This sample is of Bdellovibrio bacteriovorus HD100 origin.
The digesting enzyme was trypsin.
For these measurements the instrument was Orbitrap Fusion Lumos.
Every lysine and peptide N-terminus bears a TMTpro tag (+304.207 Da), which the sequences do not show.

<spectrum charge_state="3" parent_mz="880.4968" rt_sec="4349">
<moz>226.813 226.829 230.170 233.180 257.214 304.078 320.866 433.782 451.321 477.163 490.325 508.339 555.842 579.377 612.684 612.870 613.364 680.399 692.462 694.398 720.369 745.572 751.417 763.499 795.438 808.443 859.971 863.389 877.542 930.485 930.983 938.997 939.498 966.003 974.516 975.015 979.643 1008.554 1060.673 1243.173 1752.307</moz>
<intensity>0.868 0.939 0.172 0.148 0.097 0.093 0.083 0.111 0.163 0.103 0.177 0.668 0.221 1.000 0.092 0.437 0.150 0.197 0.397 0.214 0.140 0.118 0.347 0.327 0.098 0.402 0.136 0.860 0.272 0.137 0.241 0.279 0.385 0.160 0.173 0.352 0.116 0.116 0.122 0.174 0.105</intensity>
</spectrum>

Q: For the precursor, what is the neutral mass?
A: With 1.00728 as the proton mass, (m/z − 1.00728) × 3 = 2638.469 Da.

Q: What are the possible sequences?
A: KELMNYNNFNAIAGK, 0.99

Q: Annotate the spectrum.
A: 433.782 is b2^2+; 451.321 is y1; 490.325 is b3^2+; 508.339 is y2; 555.842 is b4^2+; 579.377 is y3; 612.870 is b5^2+; 692.462 is y4; 694.398 is b6^2+; 751.417 is b7^2+; 763.499 is y5; 808.443 is b8^2+; 877.542 is y6; 930.485 is b10-NH3^2+; 930.983 is b10-NH3^2+ M+1; 938.997 is b10^2+; 939.498 is b10^2+ M+1; 966.003 is b11-NH3^2+; 974.516 is b11^2+; 975.015 is b11^2+ M+1; 979.643 is b3

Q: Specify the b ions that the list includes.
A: b2, b3, b4, b5, b6, b7, b8, b10 and b11.

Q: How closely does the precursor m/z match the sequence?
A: From the calculated m/z, 880.4980, an error of -1.4 ppm follows.

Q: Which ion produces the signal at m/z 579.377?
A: The peak at m/z 579.377 belongs to y3, i.e. the last 3 residues (AGK), charge 1+.